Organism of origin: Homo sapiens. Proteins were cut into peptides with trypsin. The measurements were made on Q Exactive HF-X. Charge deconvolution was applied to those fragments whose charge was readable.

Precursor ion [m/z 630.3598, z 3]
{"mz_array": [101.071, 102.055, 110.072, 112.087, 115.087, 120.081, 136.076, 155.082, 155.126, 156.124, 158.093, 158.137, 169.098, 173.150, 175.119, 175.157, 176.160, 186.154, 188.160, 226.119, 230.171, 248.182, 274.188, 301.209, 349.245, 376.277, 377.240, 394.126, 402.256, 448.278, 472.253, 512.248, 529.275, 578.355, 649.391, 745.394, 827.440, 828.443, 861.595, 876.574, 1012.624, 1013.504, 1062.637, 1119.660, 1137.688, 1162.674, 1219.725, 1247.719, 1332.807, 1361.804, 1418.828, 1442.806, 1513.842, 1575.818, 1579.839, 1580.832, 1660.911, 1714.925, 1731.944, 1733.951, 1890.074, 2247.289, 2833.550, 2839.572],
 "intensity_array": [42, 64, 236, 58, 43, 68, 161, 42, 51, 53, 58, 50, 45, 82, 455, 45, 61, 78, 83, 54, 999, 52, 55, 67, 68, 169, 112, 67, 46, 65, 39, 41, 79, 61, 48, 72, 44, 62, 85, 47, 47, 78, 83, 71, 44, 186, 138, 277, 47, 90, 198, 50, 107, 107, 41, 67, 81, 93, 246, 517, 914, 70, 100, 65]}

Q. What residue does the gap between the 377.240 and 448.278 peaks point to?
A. Spacing 71.038 -> alanine (A), residue mass 71.037.

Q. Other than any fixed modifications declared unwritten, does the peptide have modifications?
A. Yes. Modification list: a TMT 6/10/11-plex tag on the N-terminus and a TMT 6/10/11-plex tag on K4.

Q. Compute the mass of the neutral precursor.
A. Result 1888.058 Da; calc: (m/z − 1.00728) × 3.

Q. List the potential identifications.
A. (tmt)-FAAK(tmt)GEGQLGPAER
Assignment confidence: firm
Close rivals: n/a

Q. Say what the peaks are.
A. 101.07 = imm Q, 102.06 = imm E, 112.09 = imm R-NH3, 120.08 = imm F, 158.09 = y1-NH3+, 175.12 = y1+, 226.12 = int. GPA, 230.17 = cleaved tag, 349.25 = a1+, 377.24 = b1+, 448.28 = b2+, 472.25 = y4+, 512.25 = y5-NH3+, 529.28 = y5+, 827.44 = y8+, 876.57 = b4+, 1013.50 = y10+, 1062.64 = b6+, 1119.66 = b7+, 1219.73 = a8+, 1247.72 = b8+